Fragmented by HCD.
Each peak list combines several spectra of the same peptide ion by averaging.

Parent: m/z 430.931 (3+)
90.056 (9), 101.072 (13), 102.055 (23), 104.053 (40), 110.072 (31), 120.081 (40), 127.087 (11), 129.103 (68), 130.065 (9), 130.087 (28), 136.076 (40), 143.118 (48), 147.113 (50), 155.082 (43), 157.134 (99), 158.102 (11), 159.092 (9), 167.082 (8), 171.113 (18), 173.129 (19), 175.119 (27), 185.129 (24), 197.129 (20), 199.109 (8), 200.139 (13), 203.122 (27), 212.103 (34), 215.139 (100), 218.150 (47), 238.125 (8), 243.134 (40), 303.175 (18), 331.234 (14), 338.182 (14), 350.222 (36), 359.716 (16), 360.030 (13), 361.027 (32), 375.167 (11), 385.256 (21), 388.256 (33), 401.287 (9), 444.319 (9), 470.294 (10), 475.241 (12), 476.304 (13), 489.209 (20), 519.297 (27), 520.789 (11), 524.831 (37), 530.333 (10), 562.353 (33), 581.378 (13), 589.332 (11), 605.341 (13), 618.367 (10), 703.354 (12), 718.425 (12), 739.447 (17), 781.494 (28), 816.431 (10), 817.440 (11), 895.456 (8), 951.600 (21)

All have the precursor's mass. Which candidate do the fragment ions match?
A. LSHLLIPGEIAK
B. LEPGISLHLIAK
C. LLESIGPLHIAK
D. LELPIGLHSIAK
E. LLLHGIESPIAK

Candidate B, LEPGISLHLIAK. Matched b and y ion counts: 5 for A, 10 for B, 5 for C, 6 for D and 4 for E.

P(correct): 0.99
Annotated peaks: 215.139 -> a2, 129.103 -> y1-H2O, 147.113 -> y1, 218.150 -> y2, 243.134 -> b2, 524.831 -> y10++, 350.222 -> y10+++, 110.072 -> imm. H, 130.087 -> y1-NH3, 781.494 -> y7, 102.055 -> imm. E, 951.600 -> y9, 331.234 -> y3, 338.182 -> internal SLH, 200.139 -> y2-H2O, 581.378 -> y5, 605.341 -> internal PGISLH, 476.304 -> y9++, 444.319 -> y4